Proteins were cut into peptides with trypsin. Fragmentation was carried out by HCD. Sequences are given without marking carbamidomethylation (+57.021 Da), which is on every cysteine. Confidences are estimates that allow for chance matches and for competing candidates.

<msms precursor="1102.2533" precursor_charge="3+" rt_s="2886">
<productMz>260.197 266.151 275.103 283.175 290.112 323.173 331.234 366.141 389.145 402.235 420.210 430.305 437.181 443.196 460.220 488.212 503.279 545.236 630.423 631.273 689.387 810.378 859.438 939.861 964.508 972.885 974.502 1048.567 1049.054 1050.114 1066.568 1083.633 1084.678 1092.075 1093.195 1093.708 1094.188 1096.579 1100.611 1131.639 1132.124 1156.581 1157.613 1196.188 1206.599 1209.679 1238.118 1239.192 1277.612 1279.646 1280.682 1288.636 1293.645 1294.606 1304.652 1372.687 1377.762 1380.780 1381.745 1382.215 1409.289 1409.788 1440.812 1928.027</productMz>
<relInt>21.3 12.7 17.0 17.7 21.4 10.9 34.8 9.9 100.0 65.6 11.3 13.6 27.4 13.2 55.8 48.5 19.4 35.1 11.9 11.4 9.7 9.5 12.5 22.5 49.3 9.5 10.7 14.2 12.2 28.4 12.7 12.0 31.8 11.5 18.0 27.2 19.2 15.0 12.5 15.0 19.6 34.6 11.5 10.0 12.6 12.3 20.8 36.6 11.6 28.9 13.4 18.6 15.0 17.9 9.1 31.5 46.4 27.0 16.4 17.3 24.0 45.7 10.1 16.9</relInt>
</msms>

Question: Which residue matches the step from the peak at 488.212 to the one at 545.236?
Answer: The gap equals 57.024 and corresponds to glycine (G), which has a residue mass of 57.021.

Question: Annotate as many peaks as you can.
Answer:
y2 +IK 260.197
y3 +A 331.234
y4 +V 430.305
y6 +SL 630.423
y11 1209.679
y13 +PA 1377.762
y13++ 689.387
y19++ 1050.114
y20++ +Y 1131.639
y22++ +SK 1239.192
y25++ +PSV 1380.780
y26++ +G 1409.289
y27+++ +V 972.885
b2 +(pyro)-QY 275.103
b3 +N 389.145
b4 +V 488.212
b5 +G 545.236
b11 1206.599
b17 1928.027
b17++ 964.508
b19++ +PA 1048.567
b20++ +S 1092.075
b21++ +E 1156.581
b22++ +Y 1238.118
b23++ +T 1288.636
b8-H2O 810.378
b23-H2O++ 1279.646
b25-H2O++ 1372.687
a4 460.220
precursor-NH3+++ 1096.579
internal SVSK 402.235
y26++ M+1 1409.788

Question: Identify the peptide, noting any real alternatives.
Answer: (pyro)-QYNVGPSVSKYPLRNLQPASEYTVSLVAIK [very strong]